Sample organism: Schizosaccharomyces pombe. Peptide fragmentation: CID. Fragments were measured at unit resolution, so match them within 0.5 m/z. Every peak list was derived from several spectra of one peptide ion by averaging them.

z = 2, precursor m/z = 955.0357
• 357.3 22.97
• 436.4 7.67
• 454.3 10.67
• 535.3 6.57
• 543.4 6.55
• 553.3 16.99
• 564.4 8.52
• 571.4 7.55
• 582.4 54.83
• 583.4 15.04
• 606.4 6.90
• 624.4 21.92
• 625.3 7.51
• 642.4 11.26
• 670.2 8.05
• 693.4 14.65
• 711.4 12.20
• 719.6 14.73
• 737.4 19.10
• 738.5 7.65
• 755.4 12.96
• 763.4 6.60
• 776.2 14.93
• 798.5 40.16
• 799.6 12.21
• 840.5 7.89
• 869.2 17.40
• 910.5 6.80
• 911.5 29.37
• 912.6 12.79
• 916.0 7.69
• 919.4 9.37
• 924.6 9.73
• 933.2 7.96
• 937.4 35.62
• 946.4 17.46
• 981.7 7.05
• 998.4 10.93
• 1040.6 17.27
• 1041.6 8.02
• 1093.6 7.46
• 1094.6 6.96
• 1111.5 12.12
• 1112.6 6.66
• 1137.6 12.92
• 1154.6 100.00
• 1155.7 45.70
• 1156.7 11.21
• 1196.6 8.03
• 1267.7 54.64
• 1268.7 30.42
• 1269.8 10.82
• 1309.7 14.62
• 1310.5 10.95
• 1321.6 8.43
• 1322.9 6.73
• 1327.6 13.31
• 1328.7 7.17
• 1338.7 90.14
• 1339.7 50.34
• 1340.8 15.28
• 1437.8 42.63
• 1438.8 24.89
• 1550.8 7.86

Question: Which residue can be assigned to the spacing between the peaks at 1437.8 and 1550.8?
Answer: They sit 113.0 apart, and that matches leucine or isoleucine (L/I) (residue mass 113.1).

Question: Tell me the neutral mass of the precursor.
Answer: By the relation M = (m/z − 1.00728) × 2, M is 1908.057 Da.

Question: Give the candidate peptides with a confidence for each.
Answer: ATGEIVAINEISEPKPLK (0.99)

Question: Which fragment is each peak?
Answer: 1154.6 (y10+); 1338.7 (y12+); 582.4 (y5+); 1267.7 (y11+); 1339.7 (y12+ M+1); 1155.7 (y10+ M+1); 1437.8 (y13+); 798.5 (y7+); 1268.7 (y11+ M+1); 911.5 (y8+); 1438.8 (y13+ M+1); 357.3 (y3+); 624.4 (b7-H2O+); 737.4 (b8-H2O+); 869.2 (y16++); 1040.6 (y9+); 553.3 (b6-H2O+); 583.4 (y5+ M+1); 776.2 (y14++); 719.6 (y13++); 693.4 (y6-H2O+); 1309.7 (b13-H2O+); 1327.6 (b13+); 755.4 (b8+); 1137.6 (y10-NH3+); 912.6 (y8+ M+1); 799.6 (y7+ M+1); 711.4 (y6+); 1111.5 (b11+); 642.4 (b7+); 1310.5 (b13-H2O+ M+1); 998.4 (b10+); 454.3 (b5-H2O+); 919.4 (y17++); 564.4 (y5-H2O+); 670.2 (y12++); 1041.6 (y9+ M+1); 840.5 (y15++); 1550.8 (y14+); 738.5 (b8-H2O+ M+1); 571.4 (b6+); 625.3 (b7-H2O+ M+1); 1093.6 (b11-H2O+); 1328.7 (b13+ M+1); 910.5 (y17-H2O++); 1112.6 (b11+ M+1); 543.4 (a6+)

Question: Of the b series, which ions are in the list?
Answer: b6, b7, b8, b10, b11 and b13.

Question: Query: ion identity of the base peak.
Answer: At m/z 1154.6 the ion is y10+, which denotes the last 10 residues (NEISEPKPLK), charge 1+.

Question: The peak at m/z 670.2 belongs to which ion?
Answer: m/z 670.2: y12++, the last 12 residues (AINEISEPKPLK), charge 2+.

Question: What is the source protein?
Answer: Large ribosomal subunit protein eL20A (rpl2001, P0CT68), residues 53 to 70 (not unique: other genes encoding it, 1).